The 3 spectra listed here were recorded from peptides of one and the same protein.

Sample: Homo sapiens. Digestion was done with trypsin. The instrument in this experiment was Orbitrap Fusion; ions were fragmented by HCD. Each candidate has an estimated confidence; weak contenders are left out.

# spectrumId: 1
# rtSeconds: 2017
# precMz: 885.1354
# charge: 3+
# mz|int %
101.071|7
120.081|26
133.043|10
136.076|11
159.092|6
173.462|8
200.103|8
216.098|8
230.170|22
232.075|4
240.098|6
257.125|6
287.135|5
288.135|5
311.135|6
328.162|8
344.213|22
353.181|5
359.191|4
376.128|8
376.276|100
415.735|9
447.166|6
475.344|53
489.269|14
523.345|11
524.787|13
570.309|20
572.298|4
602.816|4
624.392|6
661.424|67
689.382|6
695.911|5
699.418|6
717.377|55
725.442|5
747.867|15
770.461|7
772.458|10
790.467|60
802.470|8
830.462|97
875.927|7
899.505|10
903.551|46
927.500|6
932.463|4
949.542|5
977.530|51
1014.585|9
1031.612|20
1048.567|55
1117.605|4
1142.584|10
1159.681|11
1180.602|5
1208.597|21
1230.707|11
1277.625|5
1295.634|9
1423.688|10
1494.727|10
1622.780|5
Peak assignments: imm Q at 101.071; imm F at 120.081; imm C(cam) at 133.043; imm W at 159.092; internal QA at 200.103; internal SQ at 216.098; whole tag at 230.170; internal AC(+57.02) at 232.075; internal QQ at 257.125; internal SQA at 287.135; internal QAQ at 328.162; b1 at 344.213; internal C(+57.02)SQ at 376.128; y1 at 376.276; internal AC(+57.02)SQ at 447.166; y2 at 475.344; b3 at 570.309; y3 at 661.424; a4 at 689.382; b4 at 717.377; y4-18 at 772.458; y4 at 790.467; a5 at 802.470; b5 at 830.462; y5 at 903.551; b6 at 977.530; y6-17 at 1014.585; y6 at 1031.612; b7 at 1048.567; a8 at 1180.602; b8 at 1208.597; y8 at 1230.707; b9-18 at 1277.625; b9 at 1295.634; b10 at 1423.688; b11 at 1494.727; b12 at 1622.780
Call: (+229.16)-NPEFIFAC(+57.02)SQAQQLEWVK(+229.16)
Est. probability: 99%
Also possible: none

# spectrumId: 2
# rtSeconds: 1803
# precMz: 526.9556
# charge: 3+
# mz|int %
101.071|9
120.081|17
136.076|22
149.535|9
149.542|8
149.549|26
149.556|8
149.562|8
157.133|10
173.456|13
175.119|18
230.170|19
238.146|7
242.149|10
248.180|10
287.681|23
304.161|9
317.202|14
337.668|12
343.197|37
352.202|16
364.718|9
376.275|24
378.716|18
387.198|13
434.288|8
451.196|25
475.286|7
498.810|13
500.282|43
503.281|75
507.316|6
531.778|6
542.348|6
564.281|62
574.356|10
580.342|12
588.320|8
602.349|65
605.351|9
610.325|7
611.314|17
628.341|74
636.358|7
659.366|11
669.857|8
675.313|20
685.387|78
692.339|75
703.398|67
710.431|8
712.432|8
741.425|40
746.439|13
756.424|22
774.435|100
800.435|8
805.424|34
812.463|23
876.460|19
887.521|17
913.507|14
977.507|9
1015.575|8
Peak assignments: imm Q at 101.071; y1 at 175.119; whole tag at 230.170; internal LQ at 242.149; y2 at 304.161; b1 at 317.202; y5-18^2 at 337.668; y3-64 at 387.198; y3 at 451.196; a2 at 475.286; y4-64 at 500.282; b2 at 503.281; y4 at 564.281; a3 at 574.356; b3 at 602.349; y5-64 at 628.341; y5-17 at 675.313; b4-18 at 685.387; y5 at 692.339; b4 at 703.398; y6-64 at 741.425; a5 at 746.439; b5-18 at 756.424; b5 at 774.435; y6 at 805.424; y7-64 at 812.463; y7 at 876.460; b6 at 887.521; y8-64 at 913.507; y8 at 977.507; b7 at 1015.575
Call: (+229.16)-SWVTALQLM(+15.99)ER
Est. probability: 99%
Also possible: none

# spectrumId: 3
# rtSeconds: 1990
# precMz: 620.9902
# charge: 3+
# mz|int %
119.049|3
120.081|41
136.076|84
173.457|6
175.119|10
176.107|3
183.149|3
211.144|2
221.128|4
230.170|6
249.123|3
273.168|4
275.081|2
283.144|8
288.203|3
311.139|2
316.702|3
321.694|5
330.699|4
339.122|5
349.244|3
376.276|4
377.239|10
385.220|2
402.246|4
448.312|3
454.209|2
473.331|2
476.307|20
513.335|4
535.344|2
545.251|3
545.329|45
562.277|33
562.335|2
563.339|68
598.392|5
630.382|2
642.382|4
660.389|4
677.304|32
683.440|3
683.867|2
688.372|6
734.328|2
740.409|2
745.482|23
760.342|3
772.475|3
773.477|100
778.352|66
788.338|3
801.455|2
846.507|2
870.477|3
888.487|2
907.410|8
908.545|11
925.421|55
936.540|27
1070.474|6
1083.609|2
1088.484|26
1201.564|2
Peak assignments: imm F at 120.081; imm Y at 136.076; y1 at 175.119; internal PL-28 at 183.149; internal PL at 211.144; internal FT-28 at 221.128; whole tag at 230.170; internal FT at 249.123; internal C(+57.02)N at 275.081; internal YF-28 at 283.144; y2 at 288.203; internal YF at 311.139; a1 at 349.244; b1 at 377.239; y3-17 at 385.220; y3 at 402.246; a2 at 448.312; y7-18^2 at 454.209; b2 at 476.307; a3 at 535.344; y4-17 at 545.251; b3-18 at 545.329; y4 at 562.277; b3 at 563.339; b4-18 at 642.382; b4 at 660.389; y5 at 677.304; a5 at 745.482; y6-18 at 760.342; b5 at 773.477; y6 at 778.352; y7-18 at 907.410; a6 at 908.545; y7 at 925.421; b6 at 936.540; y8-18 at 1070.474; b7 at 1083.609; y8 at 1088.484; y9 at 1201.564
Call: (+229.16)-FVSPLYFTDC(+57.02)NLR
Est. probability: 99%
Also possible: none

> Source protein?
Alpha-mannosidase 2C1 (MAN2C1, Q9NTJ4).

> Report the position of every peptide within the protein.
FVSPLYFTDCNLR (20-32), SWVTALQLMER (279-289), NPEFIFACSQAQQLEWVK (290-307).

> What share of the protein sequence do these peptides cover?
42 of 1040 residues; coverage 4%.